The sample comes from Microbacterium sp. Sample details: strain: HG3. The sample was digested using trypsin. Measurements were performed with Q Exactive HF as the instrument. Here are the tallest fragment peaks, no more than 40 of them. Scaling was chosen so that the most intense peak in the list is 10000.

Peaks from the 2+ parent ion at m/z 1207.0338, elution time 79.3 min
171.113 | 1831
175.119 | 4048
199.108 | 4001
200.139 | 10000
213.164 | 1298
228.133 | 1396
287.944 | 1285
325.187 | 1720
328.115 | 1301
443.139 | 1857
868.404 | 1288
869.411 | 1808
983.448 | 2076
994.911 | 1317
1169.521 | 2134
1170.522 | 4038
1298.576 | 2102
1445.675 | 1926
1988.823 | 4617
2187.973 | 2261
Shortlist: {"NLPTPDDDTFQWDENSTYVR": "strong"}
Elemental formula: C105H149N27O39
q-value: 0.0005
Neutral mass: 2412.053 Da
Order not fixed by the main ion series: N1-L2, T4-Q11, E14-V19
Peak identities:
200.139,a2
175.119,y1
199.108,int. PT
1169.521,y9
983.448,y8
443.139,int. PDDD
171.113,int. PT-CO
325.187,b3
228.133,b2
328.115,int. PDD
868.404,y7